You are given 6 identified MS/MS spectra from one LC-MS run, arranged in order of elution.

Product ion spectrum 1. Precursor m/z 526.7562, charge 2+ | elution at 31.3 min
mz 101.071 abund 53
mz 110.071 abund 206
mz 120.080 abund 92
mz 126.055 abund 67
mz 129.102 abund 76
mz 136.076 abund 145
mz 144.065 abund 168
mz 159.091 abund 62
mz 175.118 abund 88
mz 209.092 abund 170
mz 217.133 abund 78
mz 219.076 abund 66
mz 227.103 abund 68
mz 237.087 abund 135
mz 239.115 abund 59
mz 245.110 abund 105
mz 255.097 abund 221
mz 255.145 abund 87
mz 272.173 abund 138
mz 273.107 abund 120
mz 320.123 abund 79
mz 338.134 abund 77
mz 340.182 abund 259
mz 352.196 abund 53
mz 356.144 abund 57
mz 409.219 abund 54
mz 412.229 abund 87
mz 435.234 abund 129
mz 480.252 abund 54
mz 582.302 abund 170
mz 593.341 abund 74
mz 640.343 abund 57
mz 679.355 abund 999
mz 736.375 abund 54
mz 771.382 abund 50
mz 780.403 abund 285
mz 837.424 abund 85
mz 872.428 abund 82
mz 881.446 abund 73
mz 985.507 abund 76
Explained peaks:
175.118 y1+
272.173 y2+
435.234 y3+
582.302 y4+
679.355 y5+
340.182 y5++
780.403 y6+
881.446 y7+
273.107 b2+
255.145 y2-NH3+
255.097 b2-H2O+
356.144 b3-H2O+
144.065 a1+
245.110 a2+
120.080 immonium F
136.076 immonium Y
Top hit: [Acetyl]-ETTPFYPR
Conf.: firm, 99%
Modifications: acetylation on the N-terminus; Intensity explained: 62%; Species: Homo sapiens; Observed mass: 1051.498 Da; Order not shown by the fragments: none

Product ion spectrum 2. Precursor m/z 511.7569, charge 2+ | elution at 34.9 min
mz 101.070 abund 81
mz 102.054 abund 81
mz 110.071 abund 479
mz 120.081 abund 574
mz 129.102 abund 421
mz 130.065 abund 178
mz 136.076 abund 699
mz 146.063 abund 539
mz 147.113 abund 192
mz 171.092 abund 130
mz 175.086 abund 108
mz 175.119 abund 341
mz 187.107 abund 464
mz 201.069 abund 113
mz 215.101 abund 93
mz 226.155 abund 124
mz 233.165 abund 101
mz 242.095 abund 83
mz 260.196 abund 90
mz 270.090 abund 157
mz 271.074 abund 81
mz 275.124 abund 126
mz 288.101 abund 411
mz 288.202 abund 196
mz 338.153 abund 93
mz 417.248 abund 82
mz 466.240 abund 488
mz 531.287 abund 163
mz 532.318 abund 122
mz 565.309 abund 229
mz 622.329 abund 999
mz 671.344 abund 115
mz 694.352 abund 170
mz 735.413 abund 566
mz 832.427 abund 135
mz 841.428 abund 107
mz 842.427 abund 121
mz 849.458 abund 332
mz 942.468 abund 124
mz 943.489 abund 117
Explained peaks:
175.119 y1+
466.240 y4+
565.309 y5+
622.329 y6+
735.413 y7+
849.458 y8+
288.101 b2+
832.427 y8-NH3+
270.090 b2-H2O+
271.074 b2-NH3+
146.063 a1+
136.076 immonium Y
Top hit: [Acetyl]-MNLGVGAYR
Conf.: firm, 99%
Modifications: acetylation on the N-terminus; Intensity explained: 51%; Species: Homo sapiens; Observed mass: 1021.499 Da; Order not shown by the fragments: G6-Y8

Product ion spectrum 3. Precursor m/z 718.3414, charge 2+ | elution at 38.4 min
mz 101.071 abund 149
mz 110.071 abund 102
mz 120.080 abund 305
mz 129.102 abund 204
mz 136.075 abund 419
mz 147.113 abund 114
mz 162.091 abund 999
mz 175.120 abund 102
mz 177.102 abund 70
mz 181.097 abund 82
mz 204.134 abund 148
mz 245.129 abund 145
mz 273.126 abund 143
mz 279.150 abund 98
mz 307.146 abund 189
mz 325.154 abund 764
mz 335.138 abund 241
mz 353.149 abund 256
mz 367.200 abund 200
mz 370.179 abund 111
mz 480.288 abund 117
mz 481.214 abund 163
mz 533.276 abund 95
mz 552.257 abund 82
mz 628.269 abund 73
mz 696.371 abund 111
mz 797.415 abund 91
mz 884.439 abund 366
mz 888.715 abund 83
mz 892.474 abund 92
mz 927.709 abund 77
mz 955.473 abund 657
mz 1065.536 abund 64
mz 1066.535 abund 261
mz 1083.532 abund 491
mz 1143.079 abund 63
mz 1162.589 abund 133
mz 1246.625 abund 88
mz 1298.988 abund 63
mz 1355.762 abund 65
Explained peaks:
147.113 y1+
204.134 y2+
367.200 y3+
480.288 y4+
797.415 y7+
884.439 y8+
955.473 y9+
1083.532 y10+
353.149 b2+
481.214 b3+
129.102 y1-H2O+
1065.536 y10-H2O+
335.138 b2-H2O+
162.091 a1+
325.154 a2+
101.071 immonium Q
120.080 immonium F
136.075 immonium Y
Top hit: [Acetyl]-FYQASTSELYGK
Conf.: firm, 99%
Modifications: acetylation on the N-terminus; Intensity explained: 71%; Species: Homo sapiens; Observed mass: 1434.668 Da; Order not shown by the fragments: F1-Y2, T6-E8

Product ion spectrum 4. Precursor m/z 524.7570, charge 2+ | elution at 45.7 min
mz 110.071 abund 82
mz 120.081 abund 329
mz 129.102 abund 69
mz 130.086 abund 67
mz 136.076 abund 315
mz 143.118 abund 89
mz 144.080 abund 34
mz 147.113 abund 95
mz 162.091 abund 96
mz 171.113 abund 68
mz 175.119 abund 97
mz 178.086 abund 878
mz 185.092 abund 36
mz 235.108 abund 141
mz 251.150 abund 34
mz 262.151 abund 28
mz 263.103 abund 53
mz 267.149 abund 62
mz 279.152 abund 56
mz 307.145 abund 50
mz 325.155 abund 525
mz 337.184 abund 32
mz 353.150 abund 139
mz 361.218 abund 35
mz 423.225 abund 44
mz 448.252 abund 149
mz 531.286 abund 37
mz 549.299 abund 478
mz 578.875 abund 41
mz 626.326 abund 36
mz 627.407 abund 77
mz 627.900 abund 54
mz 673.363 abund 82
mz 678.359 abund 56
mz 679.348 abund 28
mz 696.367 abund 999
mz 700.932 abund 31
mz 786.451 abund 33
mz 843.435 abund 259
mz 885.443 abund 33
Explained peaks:
175.119 y1+
262.151 y2+
361.218 y3+
448.252 y4+
549.299 y5+
696.367 y6+
843.435 y7+
353.150 b2+
531.286 y5-H2O+
678.359 y6-H2O+
178.086 a1+
325.155 a2+
120.081 immonium F
136.076 immonium Y
Top hit: [Acetyl]-YFFTSVSR
Conf.: firm, 99%
Modifications: acetylation on the N-terminus; Intensity explained: 74%; Species: Homo sapiens; Observed mass: 1047.499 Da; Order not shown by the fragments: none

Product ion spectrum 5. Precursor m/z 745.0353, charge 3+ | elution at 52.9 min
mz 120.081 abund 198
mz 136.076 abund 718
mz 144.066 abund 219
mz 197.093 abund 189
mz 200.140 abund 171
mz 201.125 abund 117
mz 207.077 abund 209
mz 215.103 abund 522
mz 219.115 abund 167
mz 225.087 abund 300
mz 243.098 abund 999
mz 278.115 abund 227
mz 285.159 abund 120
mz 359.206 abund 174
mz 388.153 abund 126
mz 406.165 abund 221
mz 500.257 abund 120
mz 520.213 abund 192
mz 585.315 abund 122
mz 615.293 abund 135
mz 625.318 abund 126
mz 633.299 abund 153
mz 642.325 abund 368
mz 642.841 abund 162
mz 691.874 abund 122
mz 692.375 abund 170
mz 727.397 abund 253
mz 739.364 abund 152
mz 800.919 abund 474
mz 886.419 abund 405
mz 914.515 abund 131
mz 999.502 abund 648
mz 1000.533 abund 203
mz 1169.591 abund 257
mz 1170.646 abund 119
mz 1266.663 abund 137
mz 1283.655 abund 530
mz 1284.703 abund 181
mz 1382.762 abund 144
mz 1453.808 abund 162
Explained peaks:
359.206 y3+
886.419 y7+
999.502 y8+
500.257 y8++
1169.591 y10+
585.315 y10++
1283.655 y11+
642.325 y11++
691.874 y12++
800.919 y14++
243.098 b2+
406.165 b3+
520.213 b4+
633.299 b5+
225.087 b2-H2O+
388.153 b3-H2O+
144.066 a1+
215.103 a2+
739.364 prec-NH3+++
219.115 internal FA
278.115 internal YN
285.159 internal AVN
120.081 immonium F
136.076 immonium Y
692.375 y12++ isotope
Top hit: [Acetyl]-EAYNLFAVNGILFNHESPR
Conf.: firm, 99%
Modifications: acetylation on the N-terminus; Intensity explained: 76%; Species: Homo sapiens; Observed mass: 2232.084 Da; Order not shown by the fragments: E1-A2, F6-A7, G10-I11, F13-E16, S17-R19

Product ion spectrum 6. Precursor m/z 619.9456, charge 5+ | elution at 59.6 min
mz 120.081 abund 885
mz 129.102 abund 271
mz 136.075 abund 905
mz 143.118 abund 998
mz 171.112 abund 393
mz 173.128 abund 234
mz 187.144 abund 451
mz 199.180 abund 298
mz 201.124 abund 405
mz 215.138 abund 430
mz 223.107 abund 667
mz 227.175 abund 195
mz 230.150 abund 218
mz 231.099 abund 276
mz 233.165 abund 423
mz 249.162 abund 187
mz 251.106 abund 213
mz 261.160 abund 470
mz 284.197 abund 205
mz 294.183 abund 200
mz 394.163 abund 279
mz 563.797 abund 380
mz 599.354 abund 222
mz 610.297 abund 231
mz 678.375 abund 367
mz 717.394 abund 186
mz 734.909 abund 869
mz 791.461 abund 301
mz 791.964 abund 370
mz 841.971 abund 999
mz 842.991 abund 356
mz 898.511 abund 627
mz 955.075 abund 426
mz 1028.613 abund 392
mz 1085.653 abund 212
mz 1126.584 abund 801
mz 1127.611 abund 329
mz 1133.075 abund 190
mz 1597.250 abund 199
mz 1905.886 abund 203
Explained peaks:
294.183 y2+
201.124 y5+++
1126.584 y10+
563.797 y10++
678.375 y12++
734.909 y13++
791.461 y14++
841.971 y15++
898.511 y16++
599.354 y16+++
955.075 y17++
1028.613 y18++
171.112 b2+
284.197 b3+
129.102 y1-H2O+
143.118 a2+
187.144 internal LT-CO
199.180 internal LI-CO
215.138 internal LT
223.107 internal SY-CO
227.175 internal LI
230.150 internal TK
231.099 internal TE
233.165 internal LF-CO
251.106 internal SY
261.160 internal LF
394.163 internal YTE
120.081 immonium F
136.075 immonium Y
791.964 y14++ isotope
Top hit: GLISYTEYLFLLTILTKPHSGFHVAFK
Conf.: good, 90%
Modifications: none; Intensity explained: 86%; Species: Homo sapiens; Observed mass: 3094.692 Da; Order not shown by the fragments: G1-L2, S4-L9, T16-K17, P18-F22, H23-A25, F26-K27

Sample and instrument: The sample was obtained from Homo sapiens. The peptides come from proteins digested with trypsin. Fragmented using HCD.